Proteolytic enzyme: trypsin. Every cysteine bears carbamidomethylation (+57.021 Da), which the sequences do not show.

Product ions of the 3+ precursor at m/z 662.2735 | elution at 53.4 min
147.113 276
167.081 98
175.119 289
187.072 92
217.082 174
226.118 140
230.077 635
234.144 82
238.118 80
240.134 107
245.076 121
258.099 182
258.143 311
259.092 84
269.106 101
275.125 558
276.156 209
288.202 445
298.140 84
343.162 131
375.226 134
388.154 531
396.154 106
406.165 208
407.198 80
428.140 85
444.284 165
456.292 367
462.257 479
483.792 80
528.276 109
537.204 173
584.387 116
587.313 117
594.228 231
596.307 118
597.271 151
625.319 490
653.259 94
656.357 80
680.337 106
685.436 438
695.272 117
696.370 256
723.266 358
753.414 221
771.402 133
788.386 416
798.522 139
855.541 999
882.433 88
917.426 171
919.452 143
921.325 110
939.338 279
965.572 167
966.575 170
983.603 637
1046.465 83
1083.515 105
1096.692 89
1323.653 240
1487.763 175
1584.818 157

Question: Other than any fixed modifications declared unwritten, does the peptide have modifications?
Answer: No modification to report.

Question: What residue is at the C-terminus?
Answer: Lysine [K].

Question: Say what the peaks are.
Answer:
- 147.113: y1+
- 258.143: y2-H2O+
- 269.106: b4++
- 275.125: b2+
- 276.156: y2+
- 375.226: y3+
- 388.154: b3-H2O+
- 406.165: b3+
- 462.257: y4+
- 537.204: b4+
- 594.228: b5+
- 625.319: y5+
- 695.272: a6+
- 723.266: b6+
- 788.386: y6+
- 917.426: y7+
- 921.325: b8-H2O+
- 939.338: b8+
- 1046.465: y8+

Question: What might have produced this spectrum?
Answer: HHMMGETDEEYYSVEK
Probability correct: 99%
Runners-up: -

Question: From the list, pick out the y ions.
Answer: y1, y2, y3, y4, y5, y6, y7 and y8.

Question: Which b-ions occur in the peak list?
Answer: b2, b3, b4, b5, b6 and b8.

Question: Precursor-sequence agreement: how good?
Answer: The calculated m/z is 662.2732, so the error is +0.4 ppm.